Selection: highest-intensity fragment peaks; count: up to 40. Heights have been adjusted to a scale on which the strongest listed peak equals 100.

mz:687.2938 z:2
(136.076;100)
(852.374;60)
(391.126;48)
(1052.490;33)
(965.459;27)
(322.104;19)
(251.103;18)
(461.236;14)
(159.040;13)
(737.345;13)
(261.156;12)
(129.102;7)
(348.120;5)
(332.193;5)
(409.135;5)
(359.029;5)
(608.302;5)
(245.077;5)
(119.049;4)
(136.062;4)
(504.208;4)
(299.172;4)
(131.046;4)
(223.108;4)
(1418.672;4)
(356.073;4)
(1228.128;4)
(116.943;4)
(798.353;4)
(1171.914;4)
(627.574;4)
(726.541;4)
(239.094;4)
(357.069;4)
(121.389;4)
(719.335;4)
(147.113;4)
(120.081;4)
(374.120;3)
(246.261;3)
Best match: (+43.01)-DYSLDEFEANK
Confidence: 0.99
Other candidates: nothing close
Mods: carbamylation on the N-terminus | Calculated mass: 1372.5783 Da | Precursor mass error: -3.8 ppm | Intensity explained: 85% | From protein: Myoferlin (MYOF, Q9NZM1) | Protein's organism: Homo sapiens
Labelled peaks:
mz,ion
136.076,imm(Y)
852.374,y7
391.126,b3-H2O
1052.490,y9
965.459,y8
322.104,b2
251.103,internal YS
461.236,y4
159.040,b1
737.345,y6
261.156,y2
129.102,y1-H2O
332.193,y3
409.135,b3
608.302,y5
245.077,internal DE
504.208,b4-H2O
131.046,a1
223.108,internal YS-CO
719.335,y6-H2O
147.113,y1
120.081,imm(F)

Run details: Sample species: Homo sapiens. Conditions of this sample: material: cells; strain: 143B.TK- and its rho0 derivative (mixed); method: SILAC labelling, Q Exactive; silac mix: rho0 cells versus parental 143B.TK- cells; extract: TiO2 phosphopeptide enrichment. Enzymatic digestion was performed using trypsin. Fragmentation technique: HCD.